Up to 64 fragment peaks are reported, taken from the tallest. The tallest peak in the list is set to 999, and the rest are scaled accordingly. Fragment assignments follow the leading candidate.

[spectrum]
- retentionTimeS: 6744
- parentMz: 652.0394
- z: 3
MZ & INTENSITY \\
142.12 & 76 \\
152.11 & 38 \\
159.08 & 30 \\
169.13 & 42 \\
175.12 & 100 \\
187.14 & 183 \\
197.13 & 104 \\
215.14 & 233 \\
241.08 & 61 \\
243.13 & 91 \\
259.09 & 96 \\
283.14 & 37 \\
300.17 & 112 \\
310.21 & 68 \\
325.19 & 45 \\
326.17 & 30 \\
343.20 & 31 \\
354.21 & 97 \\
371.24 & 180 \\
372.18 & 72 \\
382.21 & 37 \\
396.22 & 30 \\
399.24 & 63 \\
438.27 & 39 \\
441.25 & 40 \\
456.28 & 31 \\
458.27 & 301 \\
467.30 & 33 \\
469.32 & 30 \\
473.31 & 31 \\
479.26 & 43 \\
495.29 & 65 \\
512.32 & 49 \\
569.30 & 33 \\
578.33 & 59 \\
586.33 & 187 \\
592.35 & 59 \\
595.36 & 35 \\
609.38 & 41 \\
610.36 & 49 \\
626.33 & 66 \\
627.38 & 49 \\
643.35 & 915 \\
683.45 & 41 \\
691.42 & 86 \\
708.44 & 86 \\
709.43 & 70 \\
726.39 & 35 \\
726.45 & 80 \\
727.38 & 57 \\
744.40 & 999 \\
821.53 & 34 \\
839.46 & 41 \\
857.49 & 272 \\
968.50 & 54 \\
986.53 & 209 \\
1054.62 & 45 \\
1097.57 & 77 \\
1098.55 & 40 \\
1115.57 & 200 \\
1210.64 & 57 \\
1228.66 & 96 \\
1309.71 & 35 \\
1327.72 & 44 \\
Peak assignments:
y(1)	175.12
y(3)	371.24
y(4)	458.27
y(5)	586.33
y(6)	643.35
y(7)	744.40
y(8)	857.49
y(9)	986.53
y(10)	1115.57
y(11)	1228.66
y(12)	1327.72
b(2)	215.14
b(5)	456.28
b(6)	627.38
b(7)	726.45
y(3)-NH3	354.21
y(4)-NH3	441.25
y(5)-NH3	569.30
y(6)-NH3	626.33
y(7)-H2O	726.39
y(7)-NH3	727.38
y(10)-H2O	1097.57
y(10)-NH3	1098.55
y(11)-H2O	1210.64
y(12)-H2O	1309.71
b(2)-H2O	197.13
b(3)-H2O	310.21
b(5)-H2O	438.27
b(6)-H2O	609.38
b(6)-NH3	610.36
b(7)-H2O	708.44
b(7)-NH3	709.43
b(8)-H2O	821.53
a(2)	187.14
int. TG	159.08
int. EE-H2O	241.08
int. IE	243.13
int. EE	259.09
int. GAK[Carbamyl]	300.17
int. TIGA	343.20
int. IEE	372.18
int. GAK[Carbamyl]V	399.24
Proposed peptides: {"LTIGAK[Carbamyl]VIEELTGQSPVR": "strong"}
PTMs: carbamylation on K6; Error: +3.5 ppm; Share of listed intensity explained: 85%; Backbone bonds with an ion: 13 of 17; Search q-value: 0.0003; From protein: Large ribosomal subunit protein uL5 (rpl5, Q6LXE0); Residues: 33-50; Organism: Methanococcus maripaludis; Residues whose order the peaks leave open: L1-T2, I3-A5, P16-V17

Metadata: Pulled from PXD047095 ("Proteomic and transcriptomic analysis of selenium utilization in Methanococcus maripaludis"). The sample derives from Methanococcus maripaludis. Digestion was done with trypsin. Acquisition: HCD on Q Exactive.